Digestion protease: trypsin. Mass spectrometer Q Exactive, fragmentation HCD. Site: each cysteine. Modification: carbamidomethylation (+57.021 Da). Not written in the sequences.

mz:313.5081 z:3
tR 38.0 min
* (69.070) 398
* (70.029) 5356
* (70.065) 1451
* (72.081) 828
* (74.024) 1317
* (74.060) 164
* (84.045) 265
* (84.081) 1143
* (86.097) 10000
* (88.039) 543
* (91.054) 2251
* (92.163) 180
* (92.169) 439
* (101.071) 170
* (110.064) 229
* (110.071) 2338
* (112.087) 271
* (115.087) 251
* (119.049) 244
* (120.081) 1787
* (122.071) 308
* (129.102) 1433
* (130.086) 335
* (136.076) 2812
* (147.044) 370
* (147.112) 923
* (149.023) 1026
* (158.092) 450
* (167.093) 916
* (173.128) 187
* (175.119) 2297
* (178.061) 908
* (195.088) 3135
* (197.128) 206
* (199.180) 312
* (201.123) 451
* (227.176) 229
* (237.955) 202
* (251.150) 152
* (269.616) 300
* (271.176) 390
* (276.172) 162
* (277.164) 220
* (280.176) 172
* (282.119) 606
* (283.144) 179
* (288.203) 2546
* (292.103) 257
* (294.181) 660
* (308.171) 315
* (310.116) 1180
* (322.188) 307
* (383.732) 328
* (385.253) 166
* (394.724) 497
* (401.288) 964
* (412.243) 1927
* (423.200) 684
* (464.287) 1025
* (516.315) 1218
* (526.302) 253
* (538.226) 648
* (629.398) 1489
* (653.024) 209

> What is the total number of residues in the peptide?
Residues: 8.

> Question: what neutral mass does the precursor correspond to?
The calculation (m/z − 1.00728) × 3 returns 937.502 Da.

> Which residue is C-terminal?
R, that is, arginine.

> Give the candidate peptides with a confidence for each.
1. N[Deamidated]GHIDIIR: near certain

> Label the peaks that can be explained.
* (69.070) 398 [?]
* (70.029) 5356 [?]
* (70.065) 1451 [?]
* (72.081) 828 [?]
* (74.024) 1317 [?]
* (74.060) 164 [?]
* (84.045) 265 [?]
* (84.081) 1143 [?]
* (86.097) 10000 [immonium L/I]
* (88.039) 543 [a(1)]
* (91.054) 2251 [?]
* (92.163) 180 [?]
* (92.169) 439 [?]
* (101.071) 170 [?]
* (110.064) 229 [?]
* (110.071) 2338 [immonium H]
* (112.087) 271 [immonium R-17]
* (115.087) 251 [?]
* (119.049) 244 [?]
* (120.081) 1787 [?]
* (122.071) 308 [?]
* (129.102) 1433 [?]
* (130.086) 335 [?]
* (136.076) 2812 [?]
* (147.044) 370 [?]
* (147.112) 923 [?]
* (149.023) 1026 [?]
* (158.092) 450 [y(1)-17]
* (167.093) 916 [int(GH-28)]
* (173.128) 187 [?]
* (175.119) 2297 [y(1)]
* (178.061) 908 [?]
* (195.088) 3135 [int(GH)]
* (197.128) 206 [?]
* (199.180) 312 [int(II-28)]
* (201.123) 451 [?]
* (227.176) 229 [int(II)]
* (237.955) 202 [?]
* (251.150) 152 [int(HI)]
* (269.616) 300 [b(5)^2+]
* (271.176) 390 [y(2)-17]
* (276.172) 162 [?]
* (277.164) 220 [?]
* (280.176) 172 [?]
* (282.119) 606 [a(3)]
* (283.144) 179 [?]
* (288.203) 2546 [y(2)]
* (292.103) 257 [b(3)-18]
* (294.181) 660 [?]
* (308.171) 315 [int(GHI)]
* (310.116) 1180 [b(3)]
* (322.188) 307 [?]
* (383.732) 328 [y(6)^2+]
* (385.253) 166 [?]
* (394.724) 497 [?]
* (401.288) 964 [y(3)]
* (412.243) 1927 [y(7)^2+]
* (423.200) 684 [b(4)]
* (464.287) 1025 [?]
* (516.315) 1218 [y(4)]
* (526.302) 253 [?]
* (538.226) 648 [b(5)]
* (629.398) 1489 [y(5)]
* (653.024) 209 [?]

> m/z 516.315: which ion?
Ion y(4) is the peak at m/z 516.315: the last 4 residues (DIIR), charge 1+.